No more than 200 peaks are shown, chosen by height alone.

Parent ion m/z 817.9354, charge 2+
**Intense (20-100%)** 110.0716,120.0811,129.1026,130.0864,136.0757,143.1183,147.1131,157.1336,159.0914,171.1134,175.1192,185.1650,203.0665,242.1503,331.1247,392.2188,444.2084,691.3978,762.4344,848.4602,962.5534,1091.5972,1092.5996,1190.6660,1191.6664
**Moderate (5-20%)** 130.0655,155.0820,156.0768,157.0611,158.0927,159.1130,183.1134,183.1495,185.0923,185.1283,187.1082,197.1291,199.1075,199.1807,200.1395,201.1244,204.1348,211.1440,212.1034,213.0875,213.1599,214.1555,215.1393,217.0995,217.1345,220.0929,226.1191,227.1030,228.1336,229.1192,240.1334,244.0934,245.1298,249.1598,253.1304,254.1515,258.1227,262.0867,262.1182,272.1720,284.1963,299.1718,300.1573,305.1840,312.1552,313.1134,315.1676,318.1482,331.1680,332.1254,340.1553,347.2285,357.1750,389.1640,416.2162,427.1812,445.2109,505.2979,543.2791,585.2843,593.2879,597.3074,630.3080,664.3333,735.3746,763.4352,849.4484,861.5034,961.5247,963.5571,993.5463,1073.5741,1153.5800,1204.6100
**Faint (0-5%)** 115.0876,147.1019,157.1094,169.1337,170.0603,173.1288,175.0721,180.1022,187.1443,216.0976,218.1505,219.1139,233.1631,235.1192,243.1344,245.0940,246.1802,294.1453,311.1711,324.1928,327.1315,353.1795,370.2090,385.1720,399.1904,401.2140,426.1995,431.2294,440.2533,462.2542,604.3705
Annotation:
* 147.1131 = y1
* 246.1802 = y2
* 347.2285 = y3
* 462.2542 = y4
* 593.2879 = y5
* 664.3333 = y6
* 735.3746 = y7
* 848.4602 = y8
* 961.5247 = y9
* 1204.6100 = y11
* 171.1134 = b2
* 284.1963 = b3
* 431.2294 = b4
* 129.1026 = y1-H2O
* 130.0864 = y1-NH3
* 416.2162 = y8-NH3++
* 1073.5741 = y10-NH3
* 143.1183 = a2
Candidate: IGLM[+15.9949]NEILAAMDTVK
Confidence in the match: probable
Molecular formula: C70H123N17O23S2
Calculated mass: 1633.8419 Da
Precursor error: +8.8 ppm
Matched intensity: 18%
Bonds covered: 12 of 14
Measured neutral mass: 1633.856 Da

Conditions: Peptides were generated by digestion with trypsin. The spectra were recorded on Q Exactive.